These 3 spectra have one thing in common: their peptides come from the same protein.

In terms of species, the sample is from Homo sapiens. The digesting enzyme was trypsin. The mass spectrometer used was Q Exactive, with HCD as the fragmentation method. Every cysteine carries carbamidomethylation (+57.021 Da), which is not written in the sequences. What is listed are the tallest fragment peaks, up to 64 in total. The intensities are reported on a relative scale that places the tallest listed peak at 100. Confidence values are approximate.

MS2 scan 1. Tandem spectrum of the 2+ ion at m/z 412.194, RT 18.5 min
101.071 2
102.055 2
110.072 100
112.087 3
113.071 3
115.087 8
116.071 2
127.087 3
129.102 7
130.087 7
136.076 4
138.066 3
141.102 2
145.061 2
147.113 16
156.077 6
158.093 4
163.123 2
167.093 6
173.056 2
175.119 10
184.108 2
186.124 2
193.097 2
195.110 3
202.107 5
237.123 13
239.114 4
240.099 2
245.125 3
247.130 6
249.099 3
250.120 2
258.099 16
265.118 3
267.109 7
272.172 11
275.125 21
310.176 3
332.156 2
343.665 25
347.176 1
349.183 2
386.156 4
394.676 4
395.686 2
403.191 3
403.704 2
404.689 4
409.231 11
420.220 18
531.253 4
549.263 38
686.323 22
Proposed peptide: HHEASSR (0.99)
Peak identities: [(102.055, "imm E"), (110.072, "imm H"), (112.087, "imm R-NH3"), (158.093, "y1-NH3"), (175.119, "y1"), (239.114, "HE-CO internal"), (245.125, "y2-NH3"), (247.130, "a2"), (249.099, "HE-H2O internal"), (267.109, "HE internal"), (275.125, "b2"), (332.156, "y3-NH3"), (343.665, "y6^2"), (349.183, "y3"), (386.156, "b3-H2O"), (403.191, "parent-H2O^2"), (420.220, "y4"), (531.253, "y5-H2O"), (549.263, "y5"), (686.323, "y6")]

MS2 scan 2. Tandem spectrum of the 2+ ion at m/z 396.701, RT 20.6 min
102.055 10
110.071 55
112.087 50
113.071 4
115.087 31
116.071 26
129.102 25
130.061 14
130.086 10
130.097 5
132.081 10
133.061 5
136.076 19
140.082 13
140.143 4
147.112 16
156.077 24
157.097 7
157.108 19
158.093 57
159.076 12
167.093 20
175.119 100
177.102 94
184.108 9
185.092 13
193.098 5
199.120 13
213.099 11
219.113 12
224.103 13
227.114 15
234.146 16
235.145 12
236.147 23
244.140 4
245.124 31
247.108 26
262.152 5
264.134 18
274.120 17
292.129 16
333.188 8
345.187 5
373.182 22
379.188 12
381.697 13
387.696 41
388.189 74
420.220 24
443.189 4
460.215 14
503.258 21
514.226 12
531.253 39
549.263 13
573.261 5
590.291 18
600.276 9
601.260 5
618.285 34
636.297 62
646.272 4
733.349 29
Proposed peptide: RSESASR (0.99)
Peak identities: [(102.055, "imm E"), (112.087, "imm R-NH3"), (157.108, "y1-H2O"), (158.093, "y1-NH3"), (159.076, "SA internal"), (175.119, "y1"), (227.114, "b2-NH3"), (244.140, "b2"), (245.124, "y2-NH3"), (262.152, "y2"), (333.188, "y3"), (345.187, "a3"), (373.182, "b3"), (387.696, "parent-H2O^2"), (388.189, "parent-NH3^2"), (420.220, "y4"), (443.189, "b4-NH3"), (460.215, "b4"), (503.258, "a5"), (514.226, "b5-NH3"), (531.253, "b5"), (549.263, "y5"), (590.291, "a6"), (600.276, "b6-H2O"), (601.260, "b6-NH3"), (618.285, "b6"), (636.297, "y6")]

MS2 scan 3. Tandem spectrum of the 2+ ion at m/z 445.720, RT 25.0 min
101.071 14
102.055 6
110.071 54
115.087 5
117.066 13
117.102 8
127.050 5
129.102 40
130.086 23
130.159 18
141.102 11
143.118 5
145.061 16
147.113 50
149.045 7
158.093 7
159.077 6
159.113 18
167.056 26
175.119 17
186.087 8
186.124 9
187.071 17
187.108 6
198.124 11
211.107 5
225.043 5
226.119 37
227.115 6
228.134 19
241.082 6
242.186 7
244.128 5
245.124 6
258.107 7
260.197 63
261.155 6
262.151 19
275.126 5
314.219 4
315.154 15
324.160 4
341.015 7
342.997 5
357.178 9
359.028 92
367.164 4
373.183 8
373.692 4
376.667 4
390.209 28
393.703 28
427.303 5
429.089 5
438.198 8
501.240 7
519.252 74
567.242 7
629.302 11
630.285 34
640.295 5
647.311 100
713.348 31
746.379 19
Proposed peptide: GSVQEQSR (0.99)
Peak identities: [(101.071, "imm Q"), (102.055, "imm E"), (117.066, "a2"), (127.050, "b2-H2O"), (145.061, "b2"), (158.093, "y1-NH3"), (175.119, "y1"), (226.119, "b3-H2O"), (244.128, "b3"), (245.124, "y2-NH3"), (262.151, "y2"), (315.154, "y5-H2O^2"), (324.160, "y5^2"), (357.178, "VQE internal"), (373.183, "y3-NH3"), (373.692, "y6^2"), (390.209, "y3"), (501.240, "y4-H2O"), (519.252, "y4"), (629.302, "y5-H2O"), (630.285, "y5-NH3"), (647.311, "y5"), (746.379, "y6")]

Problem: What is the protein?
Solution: Filaggrin (FLG, P20930).